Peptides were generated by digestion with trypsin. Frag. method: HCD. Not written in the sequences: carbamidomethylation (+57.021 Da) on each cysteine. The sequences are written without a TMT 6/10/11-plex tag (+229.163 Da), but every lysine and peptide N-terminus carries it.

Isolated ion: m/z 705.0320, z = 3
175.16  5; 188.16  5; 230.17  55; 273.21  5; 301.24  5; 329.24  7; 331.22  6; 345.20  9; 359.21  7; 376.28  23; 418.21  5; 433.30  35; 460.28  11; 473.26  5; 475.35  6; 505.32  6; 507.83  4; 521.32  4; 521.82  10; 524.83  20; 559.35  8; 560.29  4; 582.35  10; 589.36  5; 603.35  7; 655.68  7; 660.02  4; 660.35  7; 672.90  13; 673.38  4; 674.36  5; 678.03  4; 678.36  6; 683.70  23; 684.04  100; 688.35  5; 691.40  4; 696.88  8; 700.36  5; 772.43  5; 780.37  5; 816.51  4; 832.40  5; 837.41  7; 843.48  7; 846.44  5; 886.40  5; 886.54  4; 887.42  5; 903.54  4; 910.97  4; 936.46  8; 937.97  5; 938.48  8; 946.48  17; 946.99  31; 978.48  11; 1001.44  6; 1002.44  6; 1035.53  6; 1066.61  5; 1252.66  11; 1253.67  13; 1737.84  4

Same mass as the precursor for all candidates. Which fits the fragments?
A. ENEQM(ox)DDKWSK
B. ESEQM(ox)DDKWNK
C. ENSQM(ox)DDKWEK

Option C, ENSQM(ox)DDKWEK. b and y ion matches: 4 for A, 3 for B and 9 for C.

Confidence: 0.99
Assigned peaks: 376.28 -> y1; 505.32 -> y2; 691.40 -> y3; 524.83 -> y4²⁺; 582.35 -> y5²⁺; 359.21 -> b1; 473.26 -> b2; 560.29 -> b3; 688.35 -> b4; 1001.44 -> b7-CH4SO; 331.22 -> a1; 660.35 -> a4; 683.70 -> p-CH4SO³⁺; 230.17 -> whole tag; 1002.44 -> b7-CH4SO 13C
Another precursor seems to contribute: DYSGQGVVK (2+, m/z 705.90): 475.35 -> y2; 780.37 -> b5; 816.51 -> y6; 936.46 -> b7; 1035.53 -> b8; 1066.61 -> y8